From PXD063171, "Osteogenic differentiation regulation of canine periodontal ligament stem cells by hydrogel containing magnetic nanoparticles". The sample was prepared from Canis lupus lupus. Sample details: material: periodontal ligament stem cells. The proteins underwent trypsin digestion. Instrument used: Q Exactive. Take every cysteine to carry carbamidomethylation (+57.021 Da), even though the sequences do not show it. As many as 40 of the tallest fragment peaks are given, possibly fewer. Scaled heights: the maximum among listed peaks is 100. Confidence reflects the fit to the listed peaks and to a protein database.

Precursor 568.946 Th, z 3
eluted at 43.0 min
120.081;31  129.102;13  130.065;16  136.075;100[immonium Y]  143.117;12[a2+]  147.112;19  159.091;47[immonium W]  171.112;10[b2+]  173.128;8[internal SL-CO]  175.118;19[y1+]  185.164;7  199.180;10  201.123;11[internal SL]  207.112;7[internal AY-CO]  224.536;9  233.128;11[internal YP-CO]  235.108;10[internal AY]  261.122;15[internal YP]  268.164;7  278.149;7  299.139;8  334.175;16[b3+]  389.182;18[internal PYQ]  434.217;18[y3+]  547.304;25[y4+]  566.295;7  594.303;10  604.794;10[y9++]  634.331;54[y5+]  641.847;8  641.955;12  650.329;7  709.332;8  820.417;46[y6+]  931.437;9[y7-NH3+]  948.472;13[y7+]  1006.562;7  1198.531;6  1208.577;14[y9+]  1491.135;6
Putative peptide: VAYYPYQWSLMQR
Chance of being right: 99%
Modified residues: none
Chemical formula: C81H113N19O20S
Calculated monoisotopic mass: 1703.8130 Da
Explained intensity: 71%
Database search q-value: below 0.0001
Protein: NADH dehydrogenase [ubiquinone] 1 alpha subcomplex subunit 1 (NDUFA1, A0A8C0YYZ7)
Location: 38-50
Species: Canis lupus
Order taken from the database: V1-A2, P5-Y6, M11-Q12